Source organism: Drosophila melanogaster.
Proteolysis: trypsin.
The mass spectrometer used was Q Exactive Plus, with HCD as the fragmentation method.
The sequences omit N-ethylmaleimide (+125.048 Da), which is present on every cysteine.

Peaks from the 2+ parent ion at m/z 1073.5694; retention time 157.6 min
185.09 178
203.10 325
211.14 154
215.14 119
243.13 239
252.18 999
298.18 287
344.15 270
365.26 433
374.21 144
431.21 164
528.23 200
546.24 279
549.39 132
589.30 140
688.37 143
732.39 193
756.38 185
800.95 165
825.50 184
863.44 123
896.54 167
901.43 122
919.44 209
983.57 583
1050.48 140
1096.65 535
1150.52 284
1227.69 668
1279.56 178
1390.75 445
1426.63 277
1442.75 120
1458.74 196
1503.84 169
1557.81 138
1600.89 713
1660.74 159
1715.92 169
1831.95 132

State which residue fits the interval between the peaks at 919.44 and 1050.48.
The spacing comes out at 131.04. That corresponds to methionine (M), residue mass 131.04.

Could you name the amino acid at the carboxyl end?
Lysine, symbol K.

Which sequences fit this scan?
TTLDDPLYMLSAFEAIIPK(+8)
Probability correct: 99%

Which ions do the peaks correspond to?
252.18  y2+
1600.89  y14+
1227.69  y11+
983.57  y9+
1096.65  y10+
1390.75  y12+
365.26  y3+
203.10  b2+
298.18  b3-H2O+
546.24  b5+
344.15  int(LDD)
919.44  b8+
528.23  b5-H2O+
756.38  b7+
825.50  y7+
185.09  b2-H2O+
1503.84  y13+
1715.92  y15+
896.54  y8+
800.95  y14++
431.21  b4+
211.14  int(PL)
374.21  int(PLY)
1050.48  b9+
549.39  y5+
901.43  b8-H2O+
215.14  int(TL)

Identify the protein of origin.
carboxylesterase (gas, Q8IGQ2), residues 360 to 378.

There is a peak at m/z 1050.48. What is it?
m/z 1050.48 is due to b9+, that is, the first 9 residues (TTLDDPLYM), charge 1+.